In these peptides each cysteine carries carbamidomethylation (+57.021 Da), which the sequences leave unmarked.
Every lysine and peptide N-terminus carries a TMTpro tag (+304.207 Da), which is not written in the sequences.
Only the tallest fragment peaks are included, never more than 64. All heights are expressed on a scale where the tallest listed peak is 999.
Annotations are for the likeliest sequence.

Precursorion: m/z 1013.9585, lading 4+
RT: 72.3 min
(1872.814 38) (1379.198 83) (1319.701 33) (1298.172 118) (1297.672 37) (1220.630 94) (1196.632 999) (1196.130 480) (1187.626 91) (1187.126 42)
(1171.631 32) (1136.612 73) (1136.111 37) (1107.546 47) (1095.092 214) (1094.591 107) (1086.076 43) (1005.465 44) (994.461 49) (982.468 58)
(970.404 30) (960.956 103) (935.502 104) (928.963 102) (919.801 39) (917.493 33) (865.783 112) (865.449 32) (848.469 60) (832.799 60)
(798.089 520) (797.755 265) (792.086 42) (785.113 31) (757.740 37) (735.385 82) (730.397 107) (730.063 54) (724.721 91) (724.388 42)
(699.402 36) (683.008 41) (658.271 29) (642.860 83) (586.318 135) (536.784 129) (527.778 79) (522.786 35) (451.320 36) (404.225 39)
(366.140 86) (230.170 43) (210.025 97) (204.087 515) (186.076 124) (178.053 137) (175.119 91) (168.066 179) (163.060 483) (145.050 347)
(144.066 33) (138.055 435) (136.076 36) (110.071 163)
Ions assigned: 110.071 immonium H, 138.055 HexNAc fragment oxonium, 144.066 HexNAc fragment oxonium, 168.066 HexNAc-2H2O oxonium, 175.119 y1, 186.076 HexNAc-H2O oxonium, 204.087 HexNAc oxonium, 366.140 HexHexNAc oxonium, 404.225 y3, 527.778 b7-H2O++, 536.784 b7++, 586.318 b8++, 642.860 b9++, 699.402 b10++, 730.063 Y0+++, 730.397 Y0+++ isotope, 735.385 b4, 797.755 Y1+++, 798.089 Y1+++ isotope, 848.469 b5, 865.449 Y2+++, 917.493 b6-H2O, 935.502 b6, 1094.591 Y0++, 1095.092 Y0++ isotope, 1171.631 b8, 1196.130 Y1++, 1196.632 Y1++ isotope, 1297.672 Y2++
Likeliest peptide: EATEISHVLLCN[Glycan:HexNAc2Hex9]ITQR
Estimated confidence: fairly confident, 90%
Modifications: an N-glycan of composition HexNAc2Hex9 on N12
Chemical formula: C157[13C]7H275N27[15N]2O85S
Precursor mass error: +1.6 ppm
Intensity explained: 65%
Bond coverage: 9 of 15
Source protein: Collectrin (Cltrn, Q9ESG4)
Position in protein: 65-80
Organism: Mus musculus
Residues the ladder does not order: E1-E4, C11-I13, T14-Q15

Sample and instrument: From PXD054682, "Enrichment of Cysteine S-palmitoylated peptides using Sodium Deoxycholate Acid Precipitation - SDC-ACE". The study's record names Acyrthosiphon pisum and Mus musculus. Recorded for this sample: material: tissue membrane protein fraction (pooled TMT mix of six tissues); tmt channels: kidney, heart, brain, liver, brown adipose tissue, white adipose tissue (2 replicates each), tissue mixture; extract: SDC-ACE enriched de-palmitoylated peptides; method: TMTpro labelling, high pH RP fractionation, Orbitrap Exploris 480, HCD; fraction: high pH fraction 04. Peptides were produced with trypsin as the protease. Peptide fragmentation: HCD.